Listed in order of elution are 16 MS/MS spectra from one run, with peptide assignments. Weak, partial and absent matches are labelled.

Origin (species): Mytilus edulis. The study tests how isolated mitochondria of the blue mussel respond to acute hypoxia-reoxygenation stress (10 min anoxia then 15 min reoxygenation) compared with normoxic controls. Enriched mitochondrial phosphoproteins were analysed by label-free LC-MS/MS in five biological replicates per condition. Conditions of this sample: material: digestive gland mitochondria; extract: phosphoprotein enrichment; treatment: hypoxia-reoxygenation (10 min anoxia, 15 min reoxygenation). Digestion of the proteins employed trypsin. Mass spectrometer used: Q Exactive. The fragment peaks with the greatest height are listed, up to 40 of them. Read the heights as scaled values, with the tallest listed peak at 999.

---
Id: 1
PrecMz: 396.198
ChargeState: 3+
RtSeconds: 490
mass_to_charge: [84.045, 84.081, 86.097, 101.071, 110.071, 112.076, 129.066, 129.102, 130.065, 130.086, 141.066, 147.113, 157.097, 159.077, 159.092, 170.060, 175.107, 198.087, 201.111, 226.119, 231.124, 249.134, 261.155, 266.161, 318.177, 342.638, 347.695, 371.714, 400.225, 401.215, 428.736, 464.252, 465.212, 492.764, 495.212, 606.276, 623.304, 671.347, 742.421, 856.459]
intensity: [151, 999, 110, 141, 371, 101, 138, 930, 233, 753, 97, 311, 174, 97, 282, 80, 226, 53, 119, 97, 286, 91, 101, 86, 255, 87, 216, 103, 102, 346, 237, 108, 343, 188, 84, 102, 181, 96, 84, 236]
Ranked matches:
* KHWGGGVM(ox)GNK (confident, 99%)
Intensity explained: 60%
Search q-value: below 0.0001
Identified fragments:
| m/z | ion |
|---|---|
| 84.081 | imm K-NH3 |
| 110.071 | imm H |
| 129.102 | y1-H2O |
| 130.086 | y1-NH3 |
| 147.113 | y1 |
| 159.092 | imm W |
| 249.134 | b2-NH3 |
| 261.155 | y2 |
| 266.161 | b2 |
| 318.177 | y3 |
| 401.215 | y4-CH4SO |
| 465.212 | y4 |
| 606.276 | b6-NH3 |
| 623.304 | b6 |
| 671.347 | y8-CH4SO |

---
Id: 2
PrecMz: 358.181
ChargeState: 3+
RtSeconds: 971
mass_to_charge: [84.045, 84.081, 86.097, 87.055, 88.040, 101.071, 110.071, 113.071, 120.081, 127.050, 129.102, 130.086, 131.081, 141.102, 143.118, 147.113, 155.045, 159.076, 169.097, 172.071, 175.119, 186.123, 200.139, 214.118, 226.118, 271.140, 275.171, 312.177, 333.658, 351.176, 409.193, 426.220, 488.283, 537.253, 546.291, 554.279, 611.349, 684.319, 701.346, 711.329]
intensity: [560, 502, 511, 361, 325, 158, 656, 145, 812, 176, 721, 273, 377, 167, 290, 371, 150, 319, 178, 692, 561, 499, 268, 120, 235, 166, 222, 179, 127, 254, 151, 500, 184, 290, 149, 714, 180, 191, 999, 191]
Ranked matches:
* TGNVFQNHR (confident, 99%)
Intensity explained: 61%
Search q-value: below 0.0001
Identified fragments:
| m/z | ion |
|---|---|
| 84.045 | imm Q-NH3 |
| 87.055 | imm N |
| 101.071 | imm Q |
| 110.071 | imm H |
| 120.081 | imm F |
| 131.081 | a2 |
| 159.076 | b2 |
| 172.071 | int GN |
| 175.119 | y1 |
| 186.123 | int NV-CO |
| 214.118 | int NV |
| 271.140 | int GNV |
| 312.177 | y2 |
| 351.176 | y5^2 |
| 409.193 | y3-NH3 |
| 426.220 | y3 |
| 537.253 | y4-NH3 |
| 554.279 | y4 |
| 684.319 | y5-NH3 |
| 701.346 | y5 |

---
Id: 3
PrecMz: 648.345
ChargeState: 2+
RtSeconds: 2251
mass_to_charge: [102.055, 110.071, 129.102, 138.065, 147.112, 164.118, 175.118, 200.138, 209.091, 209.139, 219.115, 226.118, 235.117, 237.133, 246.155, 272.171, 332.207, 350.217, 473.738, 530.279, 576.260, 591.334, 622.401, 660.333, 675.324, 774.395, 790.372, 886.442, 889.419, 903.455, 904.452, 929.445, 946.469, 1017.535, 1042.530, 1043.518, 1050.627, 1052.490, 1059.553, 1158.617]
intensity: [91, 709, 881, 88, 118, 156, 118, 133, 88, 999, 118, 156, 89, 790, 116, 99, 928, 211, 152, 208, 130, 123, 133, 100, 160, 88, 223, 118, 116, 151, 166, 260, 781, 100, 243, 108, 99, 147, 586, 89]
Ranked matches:
* HVLPEEYRPR (confident, 99%)
Intensity explained: 63%
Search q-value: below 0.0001
Identified fragments:
| m/z | ion |
|---|---|
| 102.055 | imm E |
| 110.071 | imm H |
| 175.118 | y1 |
| 209.139 | a2 |
| 237.133 | b2 |
| 272.171 | y2 |
| 332.207 | b3-H2O |
| 350.217 | b3 |
| 473.738 | y7^2 |
| 530.279 | y8^2 |
| 591.334 | y4 |
| 929.445 | y7-NH3 |
| 946.469 | y7 |
| 1042.530 | y8-NH3 |
| 1059.553 | y8 |
| 1158.617 | y9 |

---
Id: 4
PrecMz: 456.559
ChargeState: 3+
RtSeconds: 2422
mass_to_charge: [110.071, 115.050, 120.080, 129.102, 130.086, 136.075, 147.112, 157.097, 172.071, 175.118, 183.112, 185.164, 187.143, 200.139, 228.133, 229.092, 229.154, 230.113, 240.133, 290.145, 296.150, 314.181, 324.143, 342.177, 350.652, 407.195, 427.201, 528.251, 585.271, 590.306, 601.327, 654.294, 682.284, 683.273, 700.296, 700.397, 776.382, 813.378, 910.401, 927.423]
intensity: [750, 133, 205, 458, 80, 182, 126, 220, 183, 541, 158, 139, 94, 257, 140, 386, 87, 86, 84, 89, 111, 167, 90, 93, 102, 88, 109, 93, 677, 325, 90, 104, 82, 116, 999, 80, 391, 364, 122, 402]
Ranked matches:
* NNVISM(ox)VKDGM(ox)K (likely, 70%)
* NLNFNSSVTENK picked at isotope +1 (unlikely, 5%)
* something unlisted (unlikely, 25%)
Identified fragments (first sequence):
| m/z | ion |
|---|---|
| 129.102 | y1-H2O |
| 130.086 | y1-NH3 |
| 147.112 | y1 |
| 229.092 | b2 |
| 910.401 | y8-NH3 |
| 927.423 | y8 |

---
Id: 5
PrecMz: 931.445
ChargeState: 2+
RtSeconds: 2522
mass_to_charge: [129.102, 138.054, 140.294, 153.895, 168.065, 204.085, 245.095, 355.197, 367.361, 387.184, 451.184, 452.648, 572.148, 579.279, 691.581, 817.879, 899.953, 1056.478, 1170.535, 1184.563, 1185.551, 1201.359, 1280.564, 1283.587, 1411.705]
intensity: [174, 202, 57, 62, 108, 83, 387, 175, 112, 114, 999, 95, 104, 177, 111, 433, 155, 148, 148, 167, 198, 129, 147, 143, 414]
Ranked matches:
* GGLPEKEENSELKPM(ox)TS (probable, 90%)
Intensity explained: 59%
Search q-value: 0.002
Identified fragments:
| m/z | ion |
|---|---|
| 245.095 | int PM(ox) |
| 355.197 | int PEK |
| 387.184 | y4-CH4SO |
| 451.184 | y4 |
| 579.279 | y5 |
| 817.879 | y14^2 |
| 1170.535 | b11 |
| 1280.564 | y11 |
| 1411.705 | b13 |

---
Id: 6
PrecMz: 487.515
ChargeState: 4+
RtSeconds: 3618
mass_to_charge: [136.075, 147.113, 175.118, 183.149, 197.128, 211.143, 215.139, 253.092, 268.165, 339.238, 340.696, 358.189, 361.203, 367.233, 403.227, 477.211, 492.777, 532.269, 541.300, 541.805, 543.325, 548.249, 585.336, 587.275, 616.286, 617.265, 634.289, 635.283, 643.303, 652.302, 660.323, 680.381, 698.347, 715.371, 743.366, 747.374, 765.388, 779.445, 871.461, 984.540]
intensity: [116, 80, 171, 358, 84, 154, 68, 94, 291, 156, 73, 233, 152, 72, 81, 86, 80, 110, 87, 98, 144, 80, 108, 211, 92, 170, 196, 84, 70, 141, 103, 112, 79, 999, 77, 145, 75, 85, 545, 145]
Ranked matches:
* QLHDASLTPLGVPGREEK (probable, 90%)
Intensity explained: 69%
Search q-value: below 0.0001
Identified fragments:
| m/z | ion |
|---|---|
| 147.113 | y1 |
| 183.149 | int PL-CO |
| 197.128 | int VP |
| 211.143 | int PL |
| 215.139 | int LT |
| 253.092 | int HD |
| 268.165 | int PLG |
| 358.189 | y6^2 |
| 361.203 | y10^3 |
| 367.233 | int PLGV |
| 477.211 | b4-NH3 |
| 492.777 | y9^2 |
| 541.300 | y10^2 |
| 541.805 | y10^2+i |
| 548.249 | b5-NH3 |
| 634.289 | b6-H2O |
| 652.302 | b6 |
| 698.347 | y6-NH3 |
| 715.371 | y6 |
| 747.374 | b7-H2O |
| 765.388 | b7 |
| 871.461 | y8 |
| 984.540 | y9 |

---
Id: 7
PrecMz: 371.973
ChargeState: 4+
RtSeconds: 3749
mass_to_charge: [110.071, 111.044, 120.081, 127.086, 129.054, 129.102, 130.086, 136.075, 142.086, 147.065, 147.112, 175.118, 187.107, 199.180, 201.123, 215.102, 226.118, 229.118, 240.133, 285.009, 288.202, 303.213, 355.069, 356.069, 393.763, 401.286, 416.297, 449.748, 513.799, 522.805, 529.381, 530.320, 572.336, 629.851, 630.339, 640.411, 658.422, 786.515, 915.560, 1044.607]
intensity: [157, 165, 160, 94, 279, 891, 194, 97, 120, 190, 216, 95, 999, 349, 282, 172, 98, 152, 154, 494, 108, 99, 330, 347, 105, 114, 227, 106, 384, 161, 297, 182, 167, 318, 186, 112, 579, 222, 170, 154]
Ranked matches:
* LIDVEEKEILRK (confident, 99%)
Intensity explained: 48%
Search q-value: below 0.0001
Identified fragments:
| m/z | ion |
|---|---|
| 129.102 | y1-H2O |
| 130.086 | y1-NH3 |
| 147.112 | y1 |
| 199.180 | a2 |
| 303.213 | y2 |
| 393.763 | y6^2 |
| 416.297 | y3 |
| 513.799 | y8-H2O^2 |
| 522.805 | y8^2 |
| 529.381 | y4 |
| 572.336 | y9^2 |
| 629.851 | y10^2 |
| 640.411 | y5-H2O |
| 658.422 | y5 |
| 786.515 | y6 |
| 915.560 | y7 |
| 1044.607 | y8 |

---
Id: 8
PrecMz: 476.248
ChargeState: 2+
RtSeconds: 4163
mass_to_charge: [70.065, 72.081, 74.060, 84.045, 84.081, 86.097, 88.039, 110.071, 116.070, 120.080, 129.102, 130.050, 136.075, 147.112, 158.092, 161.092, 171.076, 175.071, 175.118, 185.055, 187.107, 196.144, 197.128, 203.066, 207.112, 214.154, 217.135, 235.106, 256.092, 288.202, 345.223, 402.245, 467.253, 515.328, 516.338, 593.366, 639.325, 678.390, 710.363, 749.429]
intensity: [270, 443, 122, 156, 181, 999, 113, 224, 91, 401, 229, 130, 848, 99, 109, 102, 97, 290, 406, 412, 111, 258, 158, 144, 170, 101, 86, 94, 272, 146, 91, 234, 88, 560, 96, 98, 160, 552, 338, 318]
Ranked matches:
* DSAYLNLR (confident, 99%)
Intensity explained: 58%
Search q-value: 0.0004
Identified fragments:
| m/z | ion |
|---|---|
| 86.097 | imm L/I |
| 88.039 | a1 |
| 136.075 | imm Y |
| 158.092 | y1-NH3 |
| 175.071 | a2 |
| 175.118 | y1 |
| 185.055 | b2-H2O |
| 203.066 | b2 |
| 207.112 | int AY-CO |
| 235.106 | int AY |
| 256.092 | b3-H2O |
| 288.202 | y2 |
| 402.245 | y3 |
| 515.328 | y4 |
| 678.390 | y5 |
| 749.429 | y6 |

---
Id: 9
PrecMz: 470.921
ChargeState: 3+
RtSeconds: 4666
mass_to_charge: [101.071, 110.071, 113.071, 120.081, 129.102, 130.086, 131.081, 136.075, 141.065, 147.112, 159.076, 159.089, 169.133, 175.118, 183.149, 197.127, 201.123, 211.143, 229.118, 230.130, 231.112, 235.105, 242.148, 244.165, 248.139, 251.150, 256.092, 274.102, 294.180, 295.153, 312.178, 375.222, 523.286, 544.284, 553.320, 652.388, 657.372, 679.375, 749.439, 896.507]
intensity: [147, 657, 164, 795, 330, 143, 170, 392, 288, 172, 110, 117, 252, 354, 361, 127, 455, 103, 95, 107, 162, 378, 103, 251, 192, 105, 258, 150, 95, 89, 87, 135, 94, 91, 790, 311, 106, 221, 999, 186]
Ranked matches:
* GTDIQFPVGAIHR (confident, 99%)
Intensity explained: 66%
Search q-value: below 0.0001
Identified fragments:
| m/z | ion |
|---|---|
| 101.071 | imm Q |
| 110.071 | imm H |
| 120.081 | imm F |
| 131.081 | a2 |
| 141.065 | b2-H2O |
| 159.076 | b2 |
| 169.133 | int PV-CO |
| 175.118 | y1 |
| 197.127 | int PV |
| 201.123 | int DI-CO |
| 229.118 | int DI |
| 242.148 | int IQ |
| 251.150 | int IH |
| 256.092 | b3-H2O |
| 274.102 | b3 |
| 295.153 | y2-NH3 |
| 312.178 | y2 |
| 375.222 | y7^2 |
| 553.320 | y5 |
| 652.388 | y6 |
| 749.439 | y7 |
| 896.507 | y8 |

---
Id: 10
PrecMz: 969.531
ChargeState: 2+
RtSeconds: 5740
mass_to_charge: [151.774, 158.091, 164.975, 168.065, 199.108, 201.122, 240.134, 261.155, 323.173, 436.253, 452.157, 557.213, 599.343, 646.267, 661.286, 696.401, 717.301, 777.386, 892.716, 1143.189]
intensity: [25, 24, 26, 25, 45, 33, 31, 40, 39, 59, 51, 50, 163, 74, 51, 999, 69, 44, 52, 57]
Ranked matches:
* SDEKDAALTVLVPPQINK (probable, 90%)
Intensity explained: 76%
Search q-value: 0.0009
Identified fragments:
| m/z | ion |
|---|---|
| 201.122 | int TV |
| 261.155 | y2 |
| 436.253 | int PPQI |
| 557.213 | b5-H2O |
| 599.343 | y5 |
| 646.267 | b6 |
| 696.401 | y6 |
| 717.301 | b7 |

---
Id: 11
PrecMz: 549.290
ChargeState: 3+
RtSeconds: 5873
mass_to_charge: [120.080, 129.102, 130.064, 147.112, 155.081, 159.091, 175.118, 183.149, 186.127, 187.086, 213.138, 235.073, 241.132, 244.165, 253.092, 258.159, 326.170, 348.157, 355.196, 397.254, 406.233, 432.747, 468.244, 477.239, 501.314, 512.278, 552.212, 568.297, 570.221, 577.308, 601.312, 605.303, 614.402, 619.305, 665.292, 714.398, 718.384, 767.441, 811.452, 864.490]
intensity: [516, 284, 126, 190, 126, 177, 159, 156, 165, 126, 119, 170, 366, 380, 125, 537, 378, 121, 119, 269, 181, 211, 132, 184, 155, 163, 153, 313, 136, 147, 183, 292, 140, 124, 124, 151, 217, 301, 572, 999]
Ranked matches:
* TSFSM(ox)LVPGVVDHLK (probable, 90%)
Intensity explained: 42%
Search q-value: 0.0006
Identified fragments:
| m/z | ion |
|---|---|
| 120.080 | imm F |
| 129.102 | y1-H2O |
| 147.112 | y1 |
| 348.157 | int SM(ox)L |
| 397.254 | y3 |
| 432.747 | y8^2 |
| 468.244 | int PGVVD |
| 512.278 | y4 |
| 552.212 | b5-H2O |
| 570.221 | b5 |
| 605.303 | int PGVVDH |
| 619.305 | b6-CH4SO |
| 665.292 | b6-H2O |
| 767.441 | y7 |
| 864.490 | y8 |

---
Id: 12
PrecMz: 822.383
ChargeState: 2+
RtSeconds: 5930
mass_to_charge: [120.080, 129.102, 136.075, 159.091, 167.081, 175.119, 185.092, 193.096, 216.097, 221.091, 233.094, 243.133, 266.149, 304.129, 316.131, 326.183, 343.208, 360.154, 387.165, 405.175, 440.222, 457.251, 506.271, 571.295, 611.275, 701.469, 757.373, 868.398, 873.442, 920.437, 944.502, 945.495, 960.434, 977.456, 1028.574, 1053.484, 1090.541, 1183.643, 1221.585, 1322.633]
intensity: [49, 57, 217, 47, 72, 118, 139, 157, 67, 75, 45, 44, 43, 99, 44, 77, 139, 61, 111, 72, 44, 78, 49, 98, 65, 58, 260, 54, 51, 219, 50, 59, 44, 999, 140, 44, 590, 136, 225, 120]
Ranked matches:
* GYTTMLGYWNNPAR (confident, 99%)
Intensity explained: 73%
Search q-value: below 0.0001
Identified fragments:
| m/z | ion |
|---|---|
| 136.075 | imm Y |
| 159.091 | imm W |
| 175.119 | y1 |
| 193.096 | a2 |
| 221.091 | b2 |
| 233.094 | int TM |
| 304.129 | b3-H2O |
| 326.183 | y3-NH3 |
| 343.208 | y3 |
| 405.175 | b4-H2O |
| 440.222 | y4-NH3 |
| 457.251 | y4 |
| 571.295 | y5 |
| 757.373 | y6 |
| 920.437 | y7 |
| 960.434 | y8-NH3 |
| 977.456 | y8 |
| 1090.541 | y9 |
| 1221.585 | y10 |
| 1322.633 | y11 |

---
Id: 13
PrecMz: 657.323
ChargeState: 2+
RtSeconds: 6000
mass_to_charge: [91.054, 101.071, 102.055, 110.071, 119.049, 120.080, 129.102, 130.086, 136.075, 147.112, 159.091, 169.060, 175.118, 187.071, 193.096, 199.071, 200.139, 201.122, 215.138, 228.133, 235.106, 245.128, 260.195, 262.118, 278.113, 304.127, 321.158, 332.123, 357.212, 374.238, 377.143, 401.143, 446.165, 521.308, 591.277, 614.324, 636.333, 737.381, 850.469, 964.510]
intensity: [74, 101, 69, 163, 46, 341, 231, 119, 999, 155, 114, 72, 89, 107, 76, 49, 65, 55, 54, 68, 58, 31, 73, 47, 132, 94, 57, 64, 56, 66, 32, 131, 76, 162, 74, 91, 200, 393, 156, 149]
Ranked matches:
* EGYNLTDFNLK (confident, 99%)
Intensity explained: 75%
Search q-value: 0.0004
Identified fragments:
| m/z | ion |
|---|---|
| 102.055 | a1 |
| 120.080 | imm F |
| 129.102 | y1-H2O |
| 130.086 | y1-NH3 |
| 136.075 | imm Y |
| 147.112 | y1 |
| 169.060 | b2-H2O |
| 187.071 | b2 |
| 200.139 | int NL-CO |
| 215.138 | int LT |
| 228.133 | int NL |
| 260.195 | y2 |
| 262.118 | int FN |
| 278.113 | int YN |
| 332.123 | b3-H2O |
| 357.212 | y3-NH3 |
| 374.238 | y3 |
| 377.143 | int DFN |
| 446.165 | b4-H2O |
| 521.308 | y4 |
| 636.333 | y5 |
| 737.381 | y6 |
| 850.469 | y7 |
| 964.510 | y8 |

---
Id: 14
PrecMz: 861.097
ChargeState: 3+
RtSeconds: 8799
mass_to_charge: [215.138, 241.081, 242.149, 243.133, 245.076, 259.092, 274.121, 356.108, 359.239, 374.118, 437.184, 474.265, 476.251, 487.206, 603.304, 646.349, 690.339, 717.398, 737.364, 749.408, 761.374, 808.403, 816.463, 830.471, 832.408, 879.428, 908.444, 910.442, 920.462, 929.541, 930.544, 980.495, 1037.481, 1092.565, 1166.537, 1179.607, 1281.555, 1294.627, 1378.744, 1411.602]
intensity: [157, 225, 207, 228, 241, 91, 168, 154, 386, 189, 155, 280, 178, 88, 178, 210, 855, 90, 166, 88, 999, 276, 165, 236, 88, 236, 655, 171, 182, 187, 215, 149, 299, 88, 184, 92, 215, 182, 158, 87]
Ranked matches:
* IAGLQYLAVLEEDEEFASEDAIR (confident, 99%)
Intensity explained: 71%
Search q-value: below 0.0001
Identified fragments:
| m/z | ion |
|---|---|
| 215.138 | int LE-CO |
| 241.081 | int EE-H2O |
| 242.149 | b3 |
| 243.133 | int LE |
| 245.076 | int ED |
| 259.092 | int EE |
| 356.108 | int EED-H2O |
| 359.239 | y3 |
| 374.118 | int EED |
| 474.265 | y4 |
| 476.251 | int QYLA |
| 603.304 | y5 |
| 646.349 | b6 |
| 690.339 | y6 |
| 761.374 | y7 |
| 830.471 | b8 |
| 908.444 | y8 |
| 929.541 | b9 |
| 930.544 | b9+i |
| 1037.481 | y9 |
| 1166.537 | y10 |
| 1281.555 | y11 |

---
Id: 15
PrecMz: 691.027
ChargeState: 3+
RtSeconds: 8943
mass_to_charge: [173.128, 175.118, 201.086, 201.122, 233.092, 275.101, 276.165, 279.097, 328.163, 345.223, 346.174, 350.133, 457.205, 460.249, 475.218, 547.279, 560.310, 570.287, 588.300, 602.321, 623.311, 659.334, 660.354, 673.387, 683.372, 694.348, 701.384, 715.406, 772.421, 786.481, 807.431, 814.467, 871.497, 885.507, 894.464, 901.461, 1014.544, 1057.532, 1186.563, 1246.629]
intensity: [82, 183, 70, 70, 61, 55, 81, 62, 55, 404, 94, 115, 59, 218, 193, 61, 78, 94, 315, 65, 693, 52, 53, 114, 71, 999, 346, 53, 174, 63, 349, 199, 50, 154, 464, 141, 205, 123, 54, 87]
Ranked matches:
* LPFTEILAEYSLAYDAVR (confident, 99%)
Intensity explained: 85%
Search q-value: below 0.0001
Identified fragments:
| m/z | ion |
|---|---|
| 173.128 | int SL-CO |
| 175.118 | y1 |
| 201.086 | int AE |
| 201.122 | int SL |
| 279.097 | int YD |
| 328.163 | int PFT-H2O |
| 345.223 | y3 |
| 346.174 | int PFT |
| 350.133 | int AYD |
| 460.249 | y4 |
| 475.218 | int PFTE |
| 570.287 | b5-H2O |
| 588.300 | b5 |
| 623.311 | y5 |
| 673.387 | a6 |
| 683.372 | b6-H2O |
| 694.348 | y6 |
| 701.384 | b6 |
| 807.431 | y7 |
| 814.467 | b7 |
| 885.507 | b8 |
| 894.464 | y8 |
| 1014.544 | b9 |
| 1057.532 | y9 |
| 1186.563 | y10 |
| 1246.629 | b11-H2O |

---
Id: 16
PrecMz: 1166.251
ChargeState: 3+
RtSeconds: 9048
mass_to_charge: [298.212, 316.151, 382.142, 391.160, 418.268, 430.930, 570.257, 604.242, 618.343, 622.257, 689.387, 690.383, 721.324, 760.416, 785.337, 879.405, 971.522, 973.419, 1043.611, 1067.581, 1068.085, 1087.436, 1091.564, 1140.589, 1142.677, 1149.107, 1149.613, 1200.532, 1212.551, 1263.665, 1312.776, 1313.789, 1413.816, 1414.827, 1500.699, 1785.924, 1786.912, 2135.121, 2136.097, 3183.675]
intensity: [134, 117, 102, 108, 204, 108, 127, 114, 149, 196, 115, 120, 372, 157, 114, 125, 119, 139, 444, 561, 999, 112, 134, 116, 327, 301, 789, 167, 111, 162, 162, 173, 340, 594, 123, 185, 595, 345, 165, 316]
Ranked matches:
* LDSFSM(ox)FENIYPSADNHVTGIVGLLAAAEALSK (probable, 90%)
Intensity explained: 59%
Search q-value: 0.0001
Identified fragments:
| m/z | ion |
|---|---|
| 298.212 | int LLA |
| 316.151 | b3 |
| 382.142 | int FSM(ox) |
| 391.160 | int FEN |
| 418.268 | y4 |
| 618.343 | y6 |
| 622.257 | int PSADNH |
| 689.387 | y7 |
| 760.416 | y8 |
| 1043.611 | y11 |
| 1067.581 | y22^2 |
| 1068.085 | y22^2+i |
| 1087.436 | b9 |
| 1140.589 | y23-NH3^2 |
| 1142.677 | y12 |
| 1149.107 | y23^2 |
| 1149.613 | y23^2+i |
| 1200.532 | b10 |
| 1312.776 | y14 |
| 1313.789 | y14+i |
| 1413.816 | y15 |